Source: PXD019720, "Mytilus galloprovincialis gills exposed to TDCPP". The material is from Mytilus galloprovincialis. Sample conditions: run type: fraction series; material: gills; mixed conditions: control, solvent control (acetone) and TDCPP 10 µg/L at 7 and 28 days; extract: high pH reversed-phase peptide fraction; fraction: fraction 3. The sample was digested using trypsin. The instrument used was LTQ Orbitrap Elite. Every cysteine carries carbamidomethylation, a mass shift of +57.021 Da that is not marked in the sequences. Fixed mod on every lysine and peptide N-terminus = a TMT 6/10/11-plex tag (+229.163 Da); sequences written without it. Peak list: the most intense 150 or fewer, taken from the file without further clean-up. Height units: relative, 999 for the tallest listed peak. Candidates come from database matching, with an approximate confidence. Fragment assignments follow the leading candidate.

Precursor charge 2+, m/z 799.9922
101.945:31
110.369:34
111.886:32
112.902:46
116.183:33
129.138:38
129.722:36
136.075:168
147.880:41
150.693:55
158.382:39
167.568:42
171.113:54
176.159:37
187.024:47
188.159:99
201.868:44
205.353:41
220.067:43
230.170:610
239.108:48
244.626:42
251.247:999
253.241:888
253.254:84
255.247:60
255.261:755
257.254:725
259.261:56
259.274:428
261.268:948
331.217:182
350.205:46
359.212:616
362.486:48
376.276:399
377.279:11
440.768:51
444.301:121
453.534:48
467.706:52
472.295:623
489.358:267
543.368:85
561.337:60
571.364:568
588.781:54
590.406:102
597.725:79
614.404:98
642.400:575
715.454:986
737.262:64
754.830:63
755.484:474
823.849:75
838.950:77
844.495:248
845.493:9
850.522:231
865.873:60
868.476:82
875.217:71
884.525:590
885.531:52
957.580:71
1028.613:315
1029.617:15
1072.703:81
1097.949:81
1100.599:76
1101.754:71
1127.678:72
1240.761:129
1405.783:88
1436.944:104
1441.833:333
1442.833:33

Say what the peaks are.
376.276: y1 +K, 489.358: y2 +L, 715.454: y4 +PE, 844.495: y5 +E, 957.580: y6 +L, 1028.613: y7 +A, 1127.678: y8 +V, 1240.761: y9 +L, 359.212: b1 +E, 472.295: b2 +L, 571.364: b3 +V, 642.400: b4 +A, 755.484: b5 +L, 884.525: b6 +E, 331.217: a1, 444.301: a2, 543.368: a3, 614.404: a4, 171.113: VA internal, 230.170: cleaved tag, 129.138: reporter ion, 377.279: y1+i, 845.493: y5+i, 885.531: b6+i, 1029.617: y7+i

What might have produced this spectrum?
ELVALEPELK (confidence 0.99)

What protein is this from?
Dynein heavy chain, axonemal (MGAL_10B071738, A0A8B6E1I1), residues 2719 to 2728.

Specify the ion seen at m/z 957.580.
m/z 957.580, ion y6, the last 6 residues (LEPELK), charge 1+.